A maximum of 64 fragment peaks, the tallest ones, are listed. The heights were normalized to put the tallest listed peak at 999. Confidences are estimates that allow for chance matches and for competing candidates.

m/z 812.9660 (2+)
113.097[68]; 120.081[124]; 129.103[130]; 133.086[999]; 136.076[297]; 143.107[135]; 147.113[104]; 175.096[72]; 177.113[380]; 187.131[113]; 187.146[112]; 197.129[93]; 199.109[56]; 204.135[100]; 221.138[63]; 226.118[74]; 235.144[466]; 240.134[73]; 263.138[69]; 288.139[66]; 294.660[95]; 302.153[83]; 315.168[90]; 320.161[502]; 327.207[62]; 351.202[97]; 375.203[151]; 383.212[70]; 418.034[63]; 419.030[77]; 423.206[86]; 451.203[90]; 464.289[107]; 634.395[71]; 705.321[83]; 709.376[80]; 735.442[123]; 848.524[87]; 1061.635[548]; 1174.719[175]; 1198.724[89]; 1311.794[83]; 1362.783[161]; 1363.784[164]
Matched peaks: 147.113 = y1+ +K | 204.135 = y2+ +G | 351.202 = y3+ +F | 464.289 = y4+ +L | 634.395 = y6+ +GL | 735.442 = y7+ +T | 848.524 = y8+ +L | 1061.635 = y11+ +GGV | 1174.719 = y12+ +I | 1362.783 = y14+ +GM | 263.138 = b2+ +YV | 320.161 = b3+ +G | 451.203 = b4+ +M | 129.103 = y1-H2O+ | 302.153 = b3-H2O+ | 235.144 = a2+ | 423.206 = a4+ | 288.139 = int VGM | 120.081 = immonium F | 136.076 = immonium Y | 1363.784 = y14+ 13C
Likeliest peptide: YVGMIGGVLTGLLFGK
Confidence in the match: near certain, 99%
Alternatives: none found
Mods: none
Theoretical neutral mass: 1623.9058 Da
Cleavages seen: 11 of 15
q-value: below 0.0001
Protein: Protein YIF1B (Yif1b, Q9CX30)
Protein positions: 227-242
Species: Mus musculus
Neutral mass: 1623.917 Da

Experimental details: The origin of the sample is Mus musculus. Digested with trypsin. For these measurements the instrument was Q Exactive Plus and fragmentation was done by HCD.